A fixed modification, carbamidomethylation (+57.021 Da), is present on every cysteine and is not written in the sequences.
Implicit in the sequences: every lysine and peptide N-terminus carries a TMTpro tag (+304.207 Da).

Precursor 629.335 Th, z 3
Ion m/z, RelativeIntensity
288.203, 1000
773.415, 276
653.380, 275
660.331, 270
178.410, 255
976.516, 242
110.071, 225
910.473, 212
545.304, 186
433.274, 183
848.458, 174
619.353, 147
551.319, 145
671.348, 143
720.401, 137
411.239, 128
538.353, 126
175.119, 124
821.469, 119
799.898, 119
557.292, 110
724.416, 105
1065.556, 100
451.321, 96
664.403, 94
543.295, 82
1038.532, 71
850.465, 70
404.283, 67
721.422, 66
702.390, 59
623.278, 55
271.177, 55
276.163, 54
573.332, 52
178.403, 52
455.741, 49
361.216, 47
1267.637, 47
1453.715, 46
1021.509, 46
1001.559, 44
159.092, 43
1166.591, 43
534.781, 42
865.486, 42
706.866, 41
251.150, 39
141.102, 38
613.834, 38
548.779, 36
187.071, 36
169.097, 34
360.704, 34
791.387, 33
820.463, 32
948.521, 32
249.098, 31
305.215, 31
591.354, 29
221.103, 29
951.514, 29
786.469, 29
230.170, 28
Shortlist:
- QWTQQHLDAADLR - confident, 99%
PTMs: only the fixed ones
Chemical formula: C76[13C]7H129N23[15N]2O25
Monoisotopic mass: 1884.9767 Da
Matched intensity: 65%
Bonds covered: 11 of 12
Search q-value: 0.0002
Protein's organism: Homo sapiens
Observed mass: 1884.983 Da
Order taken from the database: A10-D11
Peaks accounted for:
| m/z | ion |
|---|---|
| 288.203 | y2 |
| 773.415 | y7 |
| 660.331 | y6 |
| 976.516 | b5 |
| 110.071 | H immonium |
| 910.473 | y8 |
| 545.304 | y5 |
| 433.274 | b1 |
| 848.458 | b4 |
| 619.353 | b2 |
| 671.348 | b8^2 |
| 720.401 | b3 |
| 175.119 | y1 |
| 799.898 | b11^2 |
| 557.292 | b6^2 |
| 1038.532 | y9 |
| 702.390 | b3-H2O |
| 271.177 | y2-NH3 |
| 455.741 | y8^2 |
| 1267.637 | y11 |
| 1453.715 | y12 |
| 1021.509 | y9-NH3 |
| 159.092 | W immonium |
| 1166.591 | y10 |
| 706.866 | b9^2 |
| 251.150 | internal HL |
| 613.834 | b7^2 |
| 548.779 | b6-NH3^2 |
| 187.071 | internal DA |
| 791.387 | b11-NH3^2 |
| 820.463 | a4 |
| 948.521 | a5 |
| 305.215 | tag ion |
| 591.354 | a2 |

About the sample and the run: The sample material stems from Homo sapiens. Sample conditions: strain: HCT116; material: cell lysate; extract: soluble fraction after 48-58 °C heat gradient; multiplexed treatments: water control, O-acetyl-ADP-ribose, ADP-ribose, nicotinamide, NAD, AMP (1 mM each). Proteins were digested with trypsin. The measurements used Orbitrap Fusion Lumos as the mass spectrometer and HCD for fragmentation.